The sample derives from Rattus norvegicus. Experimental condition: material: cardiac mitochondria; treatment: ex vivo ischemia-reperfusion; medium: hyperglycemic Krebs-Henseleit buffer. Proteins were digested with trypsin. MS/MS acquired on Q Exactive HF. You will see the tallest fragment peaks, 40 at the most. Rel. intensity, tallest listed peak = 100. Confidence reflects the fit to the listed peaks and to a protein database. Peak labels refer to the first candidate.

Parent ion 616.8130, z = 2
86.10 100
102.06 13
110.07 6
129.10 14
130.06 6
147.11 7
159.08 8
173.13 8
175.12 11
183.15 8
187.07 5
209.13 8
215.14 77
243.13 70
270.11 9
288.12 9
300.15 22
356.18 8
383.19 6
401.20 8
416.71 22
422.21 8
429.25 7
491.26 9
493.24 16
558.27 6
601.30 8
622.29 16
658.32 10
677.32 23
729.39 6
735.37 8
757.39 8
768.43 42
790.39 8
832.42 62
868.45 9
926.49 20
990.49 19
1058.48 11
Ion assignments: 147.11 = y1 | 422.21 = y3 | 493.24 = y4 | 622.29 = y5 | 735.37 = y6 | 832.42 = y7 | 416.71 = y7++ | 990.49 = y9 | 243.13 = b2 | 300.15 = b3 | 401.20 = b4 | 129.10 = y1-H2O | 429.25 = y4-CH4SO | 768.43 = y7-CH4SO | 926.49 = y9-CH4SO | 383.19 = b4-H2O | 215.14 = a2 | 159.08 = internal GT | 187.07 = internal EG | 270.11 = internal EGT-H2O | 288.12 = internal EGT | 86.10 = imm(L/I) | 102.06 = imm(E)
Peptide: IEGTPLEAM[Oxidation]QK (0.99)
Chemical formula: C52H89N13O19S
Precursor error: -0.3 ppm
Precursor neutral mass: 1231.611 Da
Residues the ladder does not order: I1-E2, M9-Q10
Looks chimeric with: LRSEDGVEGDLGETQSR (3+), giving 175.12 = y1 | 491.26 = y4 | 601.30 = b5 | 658.32 = b6 | 677.32 = y6 | 757.39 = b7 | 1058.48 = b10